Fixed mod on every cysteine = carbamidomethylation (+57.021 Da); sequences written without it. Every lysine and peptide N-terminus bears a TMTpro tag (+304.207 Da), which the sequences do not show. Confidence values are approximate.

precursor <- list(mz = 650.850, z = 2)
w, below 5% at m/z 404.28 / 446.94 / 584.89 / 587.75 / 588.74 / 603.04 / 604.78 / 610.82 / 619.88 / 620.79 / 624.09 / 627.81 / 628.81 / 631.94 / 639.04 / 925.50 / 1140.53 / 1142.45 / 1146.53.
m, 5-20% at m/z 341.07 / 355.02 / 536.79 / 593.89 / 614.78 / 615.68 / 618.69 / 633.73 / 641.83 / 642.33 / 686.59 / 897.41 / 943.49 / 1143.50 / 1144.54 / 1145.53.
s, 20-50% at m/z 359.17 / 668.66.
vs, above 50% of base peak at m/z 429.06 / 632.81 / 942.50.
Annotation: {"359.17": "y3 +PSR", "897.41": "y8", "404.28": "b1 +V", "942.50": "b6", "341.07": "y3-H2O", "925.50": "b6-NH3", "641.83": "precursor-H2O^2+", "943.49": "b6 isotope"}
Leading candidate: VANHTDPSR
How sure: high
Modifications: only the fixed ones; Chemical formula: C48[13C]7H90N16[15N]2O18; Calculated mass: 1299.6856 Da; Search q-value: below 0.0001; Measured neutral mass: 1299.685 Da; Order taken from the database: A2-D6, P7-R9

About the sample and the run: The sample material stems from Streptomyces formicae. Cleaved with trypsin. The measurements used Orbitrap Eclipse as the mass spectrometer and CID for fragmentation. Expect fragment mass errors of up to 0.5 m/z.